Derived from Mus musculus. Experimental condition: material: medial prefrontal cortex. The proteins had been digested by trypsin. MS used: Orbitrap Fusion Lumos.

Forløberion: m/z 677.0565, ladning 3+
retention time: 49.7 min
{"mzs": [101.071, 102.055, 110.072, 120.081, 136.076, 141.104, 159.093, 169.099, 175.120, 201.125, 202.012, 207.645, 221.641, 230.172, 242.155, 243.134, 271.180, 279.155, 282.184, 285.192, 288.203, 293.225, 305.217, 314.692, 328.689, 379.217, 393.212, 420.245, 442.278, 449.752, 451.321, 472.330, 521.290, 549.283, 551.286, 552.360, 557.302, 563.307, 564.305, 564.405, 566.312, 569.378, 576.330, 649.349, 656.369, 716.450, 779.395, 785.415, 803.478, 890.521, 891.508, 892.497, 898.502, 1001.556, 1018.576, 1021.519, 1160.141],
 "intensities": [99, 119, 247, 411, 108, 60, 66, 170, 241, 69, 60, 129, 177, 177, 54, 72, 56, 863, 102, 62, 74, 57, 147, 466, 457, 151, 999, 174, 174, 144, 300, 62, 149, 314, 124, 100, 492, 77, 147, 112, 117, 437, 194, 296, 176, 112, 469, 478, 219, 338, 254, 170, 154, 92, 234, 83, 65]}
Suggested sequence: (+304.21)-HDVELLQSSFPAILR
Confidence: 99%
Modifications: a TMTpro tag on the N-terminus; Chemical formula: C86[13C]7H150N22[15N]2O26; Monoisotopic mass: 2028.1329 Da; Neutral mass: 2028.148 Da
Annotated peaks: 101.071 is imm(Q); 102.055 is imm(E); 110.072 is imm(H); 120.081 is imm(F); 141.104 is PA-CO internal; 169.099 is PA internal; 175.120 is y1; 221.641 is b1++; 243.134 is EL internal; 271.180 is y2-NH3; 279.155 is b2++; 282.184 is PAI internal; 285.192 is y5++; 288.203 is y2; 305.217 is cleaved tag; 328.689 is b3++; 393.212 is b4++; 442.278 is b1; 449.752 is b5++; 472.330 is y4; 552.360 is y5-NH3; 557.302 is b2; 569.378 is y5; 656.369 is b3; 716.450 is y6; 785.415 is b4; 803.478 is y7; 890.521 is y8; 898.502 is b5; 1001.556 is y9-NH3; 1018.576 is y9